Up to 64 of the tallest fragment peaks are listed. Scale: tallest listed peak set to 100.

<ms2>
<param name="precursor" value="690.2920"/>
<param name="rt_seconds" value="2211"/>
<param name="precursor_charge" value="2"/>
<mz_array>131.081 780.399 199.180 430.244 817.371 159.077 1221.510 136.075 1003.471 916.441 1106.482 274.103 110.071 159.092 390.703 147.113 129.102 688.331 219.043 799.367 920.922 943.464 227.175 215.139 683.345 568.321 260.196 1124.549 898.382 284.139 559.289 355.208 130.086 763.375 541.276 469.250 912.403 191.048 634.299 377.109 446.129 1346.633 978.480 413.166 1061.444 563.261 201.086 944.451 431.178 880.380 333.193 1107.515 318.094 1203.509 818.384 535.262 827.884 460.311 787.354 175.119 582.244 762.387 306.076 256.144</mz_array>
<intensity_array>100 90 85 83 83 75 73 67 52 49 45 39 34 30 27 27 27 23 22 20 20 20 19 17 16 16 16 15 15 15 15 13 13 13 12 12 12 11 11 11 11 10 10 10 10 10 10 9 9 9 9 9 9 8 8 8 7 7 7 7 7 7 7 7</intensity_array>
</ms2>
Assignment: SADCSVEEEPWK
Estimated confidence: near certain
Modifications: none
Precursor error: -1.2 ppm
Intensity explained: 56%
Bond coverage: 10 of 11
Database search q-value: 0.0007
Neutral mass: 1378.569 Da
Order not fixed by the main ion series: S1-A2
Annotated peaks: 129.102: y1-H2O | 130.086: y1-NH3 | 131.081: a2 | 147.113: y1 | 159.077: b2 | 159.092: imm W | 191.048: int. CS | 219.043: int. DC | 256.144: int. PW-CO | 274.103: b3 | 284.139: int. PW | 306.076: int. DCS | 333.193: y2 | 377.109: b4 | 430.244: y3 | 446.129: b5-H2O | 541.276: y4-H2O | 559.289: y4 | 688.331: y5 | 799.367: y6-H2O | 817.371: y6 | 916.441: y7 | 1003.471: y8 | 1106.482: y9 | 1203.509: y10-H2O | 1221.510: y10

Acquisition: Species in the dataset: Homo sapiens and Mus musculus. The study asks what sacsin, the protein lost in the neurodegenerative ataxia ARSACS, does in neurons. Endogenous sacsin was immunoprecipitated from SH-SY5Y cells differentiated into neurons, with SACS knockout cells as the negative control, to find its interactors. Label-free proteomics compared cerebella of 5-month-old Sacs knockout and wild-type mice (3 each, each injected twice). Conditions of this sample: strain: C57BL/6; material: cerebellum; genotype: wild type; extract: whole tissue lysate (8 M urea); method: Orbitrap Exploris 480. Cleaved with trypsin. For these spectra the fragmentation method was HCD.